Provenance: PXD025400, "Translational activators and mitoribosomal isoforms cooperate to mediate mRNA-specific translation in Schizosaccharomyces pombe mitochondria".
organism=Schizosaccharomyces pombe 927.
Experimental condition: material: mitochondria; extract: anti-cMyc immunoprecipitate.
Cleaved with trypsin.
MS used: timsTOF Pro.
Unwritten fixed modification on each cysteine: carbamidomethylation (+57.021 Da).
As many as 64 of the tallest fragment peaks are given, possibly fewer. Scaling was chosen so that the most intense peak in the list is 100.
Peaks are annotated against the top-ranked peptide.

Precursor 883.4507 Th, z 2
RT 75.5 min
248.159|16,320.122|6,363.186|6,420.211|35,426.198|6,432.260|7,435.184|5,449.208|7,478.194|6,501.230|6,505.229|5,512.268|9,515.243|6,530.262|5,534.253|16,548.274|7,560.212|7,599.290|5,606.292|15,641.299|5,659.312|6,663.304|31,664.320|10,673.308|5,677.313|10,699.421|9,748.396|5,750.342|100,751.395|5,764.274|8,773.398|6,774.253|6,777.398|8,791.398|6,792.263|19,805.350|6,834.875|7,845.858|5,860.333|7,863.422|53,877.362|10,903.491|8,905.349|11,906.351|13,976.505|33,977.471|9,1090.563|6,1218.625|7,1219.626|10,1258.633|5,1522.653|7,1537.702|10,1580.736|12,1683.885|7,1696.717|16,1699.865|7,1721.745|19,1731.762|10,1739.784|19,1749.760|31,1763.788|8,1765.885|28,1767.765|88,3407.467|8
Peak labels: 534.253 is y5 | 663.304 is y6 | 863.422 is y8 | 976.505 is y9 | 1218.625 is y11 | 449.208 is b4 | 548.274 is b5 | 677.313 is b6 | 903.491 is b8 | 530.262 is b5-H2O | 659.312 is b6-H2O | 1765.885 is precursor | 1219.626 is y11 isotope
Match: LM[Oxidation]STVELLSLESGENK 0.90
Modifications: oxidation on M2
Calculated monoisotopic mass: 1764.8815 Da
Precursor error: +3.0 ppm
Share of listed intensity explained: 25%
Bond coverage: 7 of 15
Protein: Protein transport protein tip20 (tip20, Q9C0W8)
Neutral mass: 1764.887 Da